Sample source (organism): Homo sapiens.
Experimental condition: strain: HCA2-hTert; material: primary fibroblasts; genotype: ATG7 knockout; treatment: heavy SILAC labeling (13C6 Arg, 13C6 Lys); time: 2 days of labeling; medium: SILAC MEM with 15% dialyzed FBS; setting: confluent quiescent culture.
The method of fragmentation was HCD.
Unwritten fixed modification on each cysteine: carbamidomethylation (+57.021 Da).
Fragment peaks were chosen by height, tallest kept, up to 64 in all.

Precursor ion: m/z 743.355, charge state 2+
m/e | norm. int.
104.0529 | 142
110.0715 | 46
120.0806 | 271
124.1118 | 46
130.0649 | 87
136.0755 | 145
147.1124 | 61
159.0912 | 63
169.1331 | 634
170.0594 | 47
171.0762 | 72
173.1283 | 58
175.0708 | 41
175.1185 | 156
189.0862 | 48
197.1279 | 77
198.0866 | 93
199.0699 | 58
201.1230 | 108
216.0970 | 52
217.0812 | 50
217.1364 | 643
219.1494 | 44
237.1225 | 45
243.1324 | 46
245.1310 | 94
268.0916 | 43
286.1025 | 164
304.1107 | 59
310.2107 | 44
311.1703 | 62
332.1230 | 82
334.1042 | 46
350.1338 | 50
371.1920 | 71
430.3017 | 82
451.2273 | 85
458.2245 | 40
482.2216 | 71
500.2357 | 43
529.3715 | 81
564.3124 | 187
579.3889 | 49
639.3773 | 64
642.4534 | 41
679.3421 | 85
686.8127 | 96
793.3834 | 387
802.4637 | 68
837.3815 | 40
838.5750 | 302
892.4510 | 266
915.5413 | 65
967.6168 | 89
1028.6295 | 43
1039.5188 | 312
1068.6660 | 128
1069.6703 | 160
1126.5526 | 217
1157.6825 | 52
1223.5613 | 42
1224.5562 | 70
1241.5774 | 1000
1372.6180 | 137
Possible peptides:
  IMN[+0.9840]SFVNDIFER: 99%
Elemental formula: C66H100N16O21S; Intensity explained: 54%; Measured neutral mass: 1484.695 Da; Stretches of unproven order: F10-E11
Interpreted peaks: immonium M (104.0529); immonium F (120.0806); y1 (175.1185); a2 (217.1364); b2 (245.1310); N[+0.9840]SF-H2O internal (332.1230); MN[+0.9840]S internal (334.1042); N[+0.9840]SF internal (350.1338); y3 (451.2273); y4 (564.3124); y5 (679.3421); y11²⁺ (686.8127); y6 (793.3834); y7 (892.4510); y8 (1039.5188); y9 (1126.5526); y10-H2O (1223.5613); y10-NH3 (1224.5562); y10 (1241.5774); y11 (1372.6180)